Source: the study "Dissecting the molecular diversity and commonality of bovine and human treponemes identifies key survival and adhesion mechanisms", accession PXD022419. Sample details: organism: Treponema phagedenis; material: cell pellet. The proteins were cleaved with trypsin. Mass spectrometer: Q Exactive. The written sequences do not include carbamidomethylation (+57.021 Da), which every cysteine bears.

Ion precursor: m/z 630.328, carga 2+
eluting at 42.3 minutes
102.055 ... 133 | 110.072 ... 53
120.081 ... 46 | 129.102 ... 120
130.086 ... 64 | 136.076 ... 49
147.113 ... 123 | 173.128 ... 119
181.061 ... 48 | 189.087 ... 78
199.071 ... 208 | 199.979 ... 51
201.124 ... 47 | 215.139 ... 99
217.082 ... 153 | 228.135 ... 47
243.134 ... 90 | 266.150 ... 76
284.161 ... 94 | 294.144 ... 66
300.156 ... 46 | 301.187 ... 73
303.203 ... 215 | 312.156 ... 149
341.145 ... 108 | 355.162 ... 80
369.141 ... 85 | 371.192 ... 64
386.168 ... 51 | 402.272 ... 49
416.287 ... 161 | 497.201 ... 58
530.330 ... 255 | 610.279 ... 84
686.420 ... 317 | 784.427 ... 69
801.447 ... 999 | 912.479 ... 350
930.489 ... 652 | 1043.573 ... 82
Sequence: ESIEN[Deamidated]GVNLGVK (99%)
Modified residues: deamidation on N5
Calculated mass: 1258.6405 Da
Bond coverage: 8 of 11
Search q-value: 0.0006
Labelled peaks: y8 at 801.447; y9 at 930.489; y9-H2O at 912.479; y7 at 686.420; y5 at 530.330; y3 at 303.203; b2-H2O at 199.071; y4 at 416.287; b2 at 217.082; b3-H2O at 312.156; a1 at 102.055; y1 at 147.113; y1-H2O at 129.102; SI-CO internal at 173.128; IE-CO internal at 215.139; IE internal at 243.134; y10 at 1043.573; a2 at 189.087; y8-NH3 at 784.427; y1-NH3 at 130.086; N[Deamidated]GVN internal at 386.168; NL internal at 228.135; SI internal at 201.124